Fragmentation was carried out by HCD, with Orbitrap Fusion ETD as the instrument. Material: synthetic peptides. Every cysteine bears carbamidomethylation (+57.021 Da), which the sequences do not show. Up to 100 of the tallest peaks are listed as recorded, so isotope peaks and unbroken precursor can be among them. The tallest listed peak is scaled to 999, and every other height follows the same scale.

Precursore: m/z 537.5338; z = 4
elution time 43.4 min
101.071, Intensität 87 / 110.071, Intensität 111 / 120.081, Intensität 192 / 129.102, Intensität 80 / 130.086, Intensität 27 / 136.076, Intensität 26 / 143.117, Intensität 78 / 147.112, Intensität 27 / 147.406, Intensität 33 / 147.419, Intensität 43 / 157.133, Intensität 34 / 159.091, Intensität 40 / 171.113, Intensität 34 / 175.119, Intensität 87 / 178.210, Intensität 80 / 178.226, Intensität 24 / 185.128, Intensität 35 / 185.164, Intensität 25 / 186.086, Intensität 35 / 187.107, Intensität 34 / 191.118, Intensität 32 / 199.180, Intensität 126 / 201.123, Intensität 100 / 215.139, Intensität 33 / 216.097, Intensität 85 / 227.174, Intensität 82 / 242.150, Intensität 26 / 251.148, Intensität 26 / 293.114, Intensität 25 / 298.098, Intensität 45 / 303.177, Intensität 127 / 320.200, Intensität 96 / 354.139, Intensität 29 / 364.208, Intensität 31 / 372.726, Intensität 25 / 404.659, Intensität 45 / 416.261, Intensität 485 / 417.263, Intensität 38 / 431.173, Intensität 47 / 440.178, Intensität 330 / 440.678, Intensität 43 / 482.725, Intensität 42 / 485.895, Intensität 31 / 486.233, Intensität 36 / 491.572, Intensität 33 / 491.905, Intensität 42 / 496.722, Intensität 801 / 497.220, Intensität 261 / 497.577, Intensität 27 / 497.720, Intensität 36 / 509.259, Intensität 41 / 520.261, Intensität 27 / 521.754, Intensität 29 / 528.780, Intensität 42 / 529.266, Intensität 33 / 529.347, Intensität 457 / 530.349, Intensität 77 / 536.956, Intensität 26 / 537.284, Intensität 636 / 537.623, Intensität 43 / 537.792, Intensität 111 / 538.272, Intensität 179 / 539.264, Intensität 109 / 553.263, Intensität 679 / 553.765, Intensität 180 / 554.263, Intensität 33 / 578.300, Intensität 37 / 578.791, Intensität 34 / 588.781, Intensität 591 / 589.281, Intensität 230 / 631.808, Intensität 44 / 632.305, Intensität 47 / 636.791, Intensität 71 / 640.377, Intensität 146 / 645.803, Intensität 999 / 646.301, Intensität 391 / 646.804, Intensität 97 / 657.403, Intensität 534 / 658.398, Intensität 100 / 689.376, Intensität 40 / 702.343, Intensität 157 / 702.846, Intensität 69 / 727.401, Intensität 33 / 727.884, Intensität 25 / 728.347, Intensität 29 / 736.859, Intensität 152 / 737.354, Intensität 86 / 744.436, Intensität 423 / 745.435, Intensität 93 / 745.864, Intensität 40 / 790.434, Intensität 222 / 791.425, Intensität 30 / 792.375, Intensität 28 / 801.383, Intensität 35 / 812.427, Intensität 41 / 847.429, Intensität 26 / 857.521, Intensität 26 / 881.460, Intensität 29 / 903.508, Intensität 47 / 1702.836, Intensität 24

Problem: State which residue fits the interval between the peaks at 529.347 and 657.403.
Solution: Gap of 128.056 observed, consistent with residue mass 128.059 for glutamine (Q).

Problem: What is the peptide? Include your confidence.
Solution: HCSANHTALIANLSQILQR (near certain)

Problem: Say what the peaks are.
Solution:
m/z 101.071: Imm-Q
m/z 110.071: Imm-H
m/z 157.133: internal AL-CO
m/z 175.119: y1+
m/z 185.128: internal AL
m/z 186.086: internal AN
m/z 199.180: internal LI-CO
m/z 201.123: internal LS
m/z 216.097: internal SQ
m/z 227.174: internal LI
m/z 242.150: internal QI
m/z 298.098: b2+
m/z 303.177: y2+
m/z 354.139: b6++
m/z 364.208: y6-NH3++
m/z 372.726: y6++
m/z 404.659: b7++
m/z 416.261: y3+
m/z 417.263: y3+ 13C
m/z 431.173: b8-H2O++
m/z 440.178: b8++
m/z 440.678: b8++ 13C
m/z 496.722: b9++
m/z 497.220: b9++ 13C
m/z 497.577: b14+++
m/z 497.720: b9++ 13C2
m/z 529.347: y4+
m/z 530.349: y4+ 13C
m/z 553.263: b10++
m/z 553.765: b10++ 13C
m/z 554.263: b10++ 13C2
m/z 588.781: b11++
m/z 589.281: b11++ 13C
m/z 636.791: b12-H2O++
m/z 640.377: y5-NH3+
m/z 645.803: b12++
m/z 646.301: b12++ 13C
m/z 646.804: b12++ 13C2
m/z 657.403: y5+
m/z 658.398: y5+ 13C
m/z 702.343: b13++
m/z 702.846: b13++ 13C
m/z 727.401: y6-NH3+
m/z 736.859: b14-H2O++
m/z 737.354: b14-H2O++ 13C
m/z 744.436: y6+
m/z 745.435: y6+ 13C
m/z 745.864: b14++
m/z 801.383: b15-NH3++
m/z 857.521: y7+

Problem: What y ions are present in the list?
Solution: y1, y2, y3, y4, y5, y6 and y7.

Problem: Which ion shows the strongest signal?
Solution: That peak, m/z 645.803, is b12++: the first 12 residues (HCSANHTALIAN), charge 2+.

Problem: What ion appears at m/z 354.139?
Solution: That peak, m/z 354.139, is b6++: the first 6 residues (HCSANH), charge 2+.

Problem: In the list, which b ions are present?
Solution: b2, b6, b7, b8, b9, b10, b11, b12, b13 and b14.